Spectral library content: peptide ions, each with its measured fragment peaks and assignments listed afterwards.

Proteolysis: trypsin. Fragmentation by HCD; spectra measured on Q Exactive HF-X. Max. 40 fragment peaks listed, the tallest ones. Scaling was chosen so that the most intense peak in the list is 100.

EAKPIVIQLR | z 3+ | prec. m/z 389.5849
120.083, 24%
129.104, 42%
130.088, 30%
143.120, 8%
147.115, 74%
175.121, 17% (y(1))
183.152, 6%
185.167, 18%
213.163, 6%
233.167, 7%
247.163, 11%
260.200, 11%
288.207, 16% (y(2))
302.088, 22%
310.217, 6% (internal-PIV)
311.176, 6% (b(3)-18)
317.223, 100%
319.115, 72%
321.113, 16%
359.110, 8%
371.234, 19%
399.240, 10% (y(3)-17)
410.244, 7%
415.174, 9%
416.177, 12%
416.267, 53% (y(3))
430.308, 19%
432.201, 34%
433.204, 50%
434.201, 13%
489.289, 21%
517.305, 9%
521.315, 30% (b(5)-18)
529.352, 53% (y(4))
539.326, 11% (b(5))
588.358, 8%
620.385, 18% (b(6)-18)
628.422, 8% (y(5))
638.398, 8% (b(6))
664.375, 7%
Confidence in the match: 0.99

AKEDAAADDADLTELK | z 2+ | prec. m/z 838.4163
129.104, 100% (y(1)-18)
130.089, 6% (y(1)-17)
147.115, 19% (y(1))
200.142, 45% (b(2))
242.153, 5%
260.200, 25% (y(2))
286.144, 6%
311.175, 10% (b(3)-18)
316.117, 6% (internal-EDA)
329.186, 22% (b(3))
371.234, 7% (y(3)-18)
387.156, 6% (internal-EDAA)
389.245, 7% (y(3))
401.173, 5%
444.216, 23% (b(4))
472.210, 6%
490.296, 12% (y(4))
515.253, 19% (b(5))
558.296, 4% (a(6))
586.291, 22% (b(6))
595.317, 6%
603.380, 19% (y(5))
657.330, 12% (b(7))
718.410, 5% (y(6))
772.357, 7% (b(8))
789.444, 12% (y(7))
802.897, 9% (y(15)^2)
803.396, 10% (y(15)^2 M+1)
821.380, 13%
829.410, 9% (parent-18^2)
904.475, 12% (y(8))
1019.503, 22% (y(9))
1073.450, 8% (b(11))
1090.540, 37% (y(10))
1161.578, 32% (y(11))
1232.615, 16% (y(12))
1347.647, 19% (y(13))
1416.638, 6% (b(14))
1458.686, 5% (y(14)-18)
1476.694, 23% (y(14))
Confidence in the match: 0.99

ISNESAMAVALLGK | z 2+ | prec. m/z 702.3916
120.083, 9%
129.104, 14% (y(1)-18)
147.115, 13% (y(1))
173.131, 39% (a(2))
185.168, 10%
186.126, 8% (y(2)-18)
187.146, 8%
201.126, 35% (b(2))
202.085, 29% (internal-SN)
204.137, 60% (y(2))
216.101, 23% (internal-NE-28)
226.085, 21% (internal-NE-18)
244.096, 48% (internal-NE)
297.160, 17% (b(3)-18)
300.935, 11%
313.119, 15% (internal-SNE-18)
314.101, 11%
315.170, 17% (b(3))
317.222, 46% (y(3))
331.129, 39% (internal-SNE)
384.156, 9%
416.221, 10% (a(4))
430.307, 32% (y(4))
444.217, 17% (b(4))
454.164, 13%
471.188, 10%
486.289, 10%
501.346, 52% (y(5))
531.262, 11%
557.327, 9%
600.416, 33% (y(6))
644.353, 11%
671.454, 61% (y(7))
802.495, 66% (y(8))
873.534, 67% (y(9))
960.567, 100% (y(10))
1089.609, 29% (y(11))
1203.651, 27% (y(12))
1273.683, 9%
1290.685, 33% (y(13))
Confidence in the match: 0.99

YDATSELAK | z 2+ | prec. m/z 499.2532
101.073, 9%
110.073, 12%
119.051, 5%
120.082, 6%
129.104, 56% (y(1)-18)
130.089, 7% (y(1)-17)
136.077, 100% (imm(Y))
147.115, 14% (y(1))
169.136, 6%
175.121, 9%
197.131, 5%
207.115, 7%
214.158, 14%
215.142, 15% (internal-EL-28)
218.153, 8% (y(2))
233.095, 16%
243.137, 5% (internal-EL)
251.106, 23% (a(2))
255.149, 5%
279.101, 27% (b(2))
331.238, 7% (y(3))
377.707, 8%
402.251, 7%
442.227, 10%
466.784, 7%
489.766, 11%
547.316, 11% (y(5))
570.761, 5%
626.315, 5%
627.308, 7%
648.365, 13% (y(6))
659.358, 5%
683.370, 8%
719.404, 34% (y(7))
737.344, 6%
754.403, 13%
755.352, 19%
816.417, 5% (y(8)-18)
834.431, 27% (y(8))
883.448, 13%
Confidence in the match: 0.99

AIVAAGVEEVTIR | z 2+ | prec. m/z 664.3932
116.072, 25%
120.082, 11%
129.104, 13%
131.083, 15%
136.077, 19%
143.083, 27%
157.136, 32% (a(2))
159.078, 21%
161.094, 41%
171.079, 34%
175.121, 32% (y(1))
185.131, 49% (b(2))
189.089, 42%
240.101, 25%
246.111, 10%
258.111, 57%
276.123, 9%
284.200, 17% (b(3))
311.139, 9%
329.149, 23%
387.277, 18%
515.266, 9%
560.802, 11%
616.350, 34%
617.354, 41%
729.436, 42%
730.437, 57%
746.412, 13% (y(6))
892.499, 24%
893.502, 58%
902.506, 27% (y(8))
973.543, 19% (y(9))
979.531, 31%
980.535, 100%
1029.520, 12%
1044.580, 18% (y(10))
1050.573, 9%
1051.572, 35%
1137.613, 9%
1138.607, 61%
Confidence in the match: 0.99